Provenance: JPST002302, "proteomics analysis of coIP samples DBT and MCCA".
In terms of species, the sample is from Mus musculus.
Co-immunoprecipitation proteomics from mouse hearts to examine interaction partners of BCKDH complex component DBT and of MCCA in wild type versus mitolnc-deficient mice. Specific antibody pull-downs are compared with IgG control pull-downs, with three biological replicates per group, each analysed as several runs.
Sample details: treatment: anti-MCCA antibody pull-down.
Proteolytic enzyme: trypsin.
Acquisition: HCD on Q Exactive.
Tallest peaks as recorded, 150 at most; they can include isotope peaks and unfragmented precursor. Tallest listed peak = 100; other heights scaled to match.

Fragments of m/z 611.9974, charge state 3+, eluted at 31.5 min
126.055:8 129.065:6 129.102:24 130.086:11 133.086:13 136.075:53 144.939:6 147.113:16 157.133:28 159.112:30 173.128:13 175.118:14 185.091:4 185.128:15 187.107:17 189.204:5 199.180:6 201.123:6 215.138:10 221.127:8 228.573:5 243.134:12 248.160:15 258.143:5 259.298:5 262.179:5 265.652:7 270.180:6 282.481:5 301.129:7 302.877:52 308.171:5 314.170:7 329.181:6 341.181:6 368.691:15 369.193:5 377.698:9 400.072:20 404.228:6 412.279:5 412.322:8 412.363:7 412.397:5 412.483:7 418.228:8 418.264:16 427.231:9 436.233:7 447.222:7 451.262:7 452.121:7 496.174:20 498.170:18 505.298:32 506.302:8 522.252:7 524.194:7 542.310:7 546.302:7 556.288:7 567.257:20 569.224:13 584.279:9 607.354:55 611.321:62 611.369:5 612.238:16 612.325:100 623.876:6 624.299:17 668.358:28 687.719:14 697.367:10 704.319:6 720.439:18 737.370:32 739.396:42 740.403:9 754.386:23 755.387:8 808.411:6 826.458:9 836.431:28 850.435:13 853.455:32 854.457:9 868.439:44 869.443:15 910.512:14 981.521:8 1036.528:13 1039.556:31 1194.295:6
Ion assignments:
136.075	immonium Y
868.439	y8
739.396	y7
505.298	y5
737.370	b13++
853.455	b7
836.431	b7-NH3
668.358	y6
129.102	y1-H2O
754.386	b6
567.257	b4-NH3
147.113	y1
418.264	y4
248.160	y2
368.691	b6-H2O++
869.443	y8 13C
850.435	y8-H2O
243.134	int(IE)
130.086	y1-NH3
215.138	int(LT)
697.367	b5
377.698	b6++
740.403	y7 13C
854.457	b7 13C
584.279	b4
427.231	b7++
755.387	b6 13C
506.302	y5 13C
981.521	y9
418.228	b7-H2O++
556.288	a4
447.222	b3
301.129	int(YH)
314.170	int(IEA)
201.123	y4-NH3++
270.180	int(LGV)
308.171	int(HLG)
258.143	int(SGL)
369.193	b6-H2O++ 13C
Ranking:
#1 (ac)-QLYHLGVIEAYSGLTK | 75%
Neutral mass: 1832.970 Da